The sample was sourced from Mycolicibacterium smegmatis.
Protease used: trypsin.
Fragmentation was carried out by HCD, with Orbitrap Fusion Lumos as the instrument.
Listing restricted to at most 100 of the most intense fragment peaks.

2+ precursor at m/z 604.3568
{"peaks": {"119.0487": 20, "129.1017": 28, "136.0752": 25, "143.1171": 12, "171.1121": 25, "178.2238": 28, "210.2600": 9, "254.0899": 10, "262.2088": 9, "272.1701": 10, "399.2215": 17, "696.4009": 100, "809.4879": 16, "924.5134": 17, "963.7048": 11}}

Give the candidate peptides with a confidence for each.
#1 VALDLPVDLPR, 99%

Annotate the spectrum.
y6 (696.4009) | b2 (171.1121) | b4 (399.2215) | y8 (924.5134) | y7 (809.4879) | a2 (143.1171) | y2 (272.1701)

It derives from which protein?
Taurine import ATP-binding protein TauB (MSMEG_0116, A0QNP3), residues 225 to 235.

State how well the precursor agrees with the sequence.
m/z calculated: 604.3559. Resulting error: +1.5 ppm.

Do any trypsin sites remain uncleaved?
None present.

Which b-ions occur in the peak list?
b2 and b4.